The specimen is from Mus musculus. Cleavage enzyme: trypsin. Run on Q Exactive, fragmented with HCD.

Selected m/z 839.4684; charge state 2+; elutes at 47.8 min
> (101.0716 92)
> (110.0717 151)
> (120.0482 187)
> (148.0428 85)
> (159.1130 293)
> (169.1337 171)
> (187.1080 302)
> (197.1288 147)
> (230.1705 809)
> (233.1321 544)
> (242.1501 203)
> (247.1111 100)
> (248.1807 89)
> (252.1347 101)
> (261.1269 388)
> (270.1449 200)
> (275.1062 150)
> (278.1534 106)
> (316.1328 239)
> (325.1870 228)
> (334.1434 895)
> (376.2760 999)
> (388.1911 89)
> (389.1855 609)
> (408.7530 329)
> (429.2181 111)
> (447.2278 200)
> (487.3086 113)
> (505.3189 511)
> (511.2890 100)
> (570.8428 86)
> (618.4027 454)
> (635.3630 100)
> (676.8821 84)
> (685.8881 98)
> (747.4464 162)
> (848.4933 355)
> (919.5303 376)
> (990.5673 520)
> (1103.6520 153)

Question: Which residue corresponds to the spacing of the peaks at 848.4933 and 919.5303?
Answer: The gap amounts to 71.0370; the matching residue is alanine (A) at residue mass 71.0371.

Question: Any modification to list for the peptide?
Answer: Yes: oxidation on M3 and a TMT 6/10/11-plex tag on K13.

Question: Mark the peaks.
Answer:
101.07,immonium Q
159.11,a(2)
187.11,b(2)
230.17,tag ion
233.13,int M[+15.9949]L-CO
242.15,int LQ
247.11,int VM[+15.9949]
261.13,int M[+15.9949]L
270.14,b(3)-CH4SO
316.13,b(3)-H2O
334.14,b(3)
376.28,y(1)
389.19,int M[+15.9949]LQ
429.22,b(4)-H2O
447.23,b(4)
487.31,y(2)-H2O
505.32,y(2)
511.29,b(5)-CH4SO
618.40,y(3)
747.45,y(4)
848.49,y(5)
919.53,y(6)
990.57,y(7)
1103.65,y(8)

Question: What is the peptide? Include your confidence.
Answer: SVM[+15.9949]LQIAATELEK[+229.1629]
Assignment confidence: 99%

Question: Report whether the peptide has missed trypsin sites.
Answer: No, none.

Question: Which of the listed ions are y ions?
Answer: y1, y2, y3, y4, y5, y6, y7 and y8.

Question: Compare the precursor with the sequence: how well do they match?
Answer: The error is 0.0 ppm relative to the theoretical m/z of 839.4684.

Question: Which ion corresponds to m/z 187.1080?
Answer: It is b(2) at m/z 187.1080: the first 2 residues (SV), charge 1+.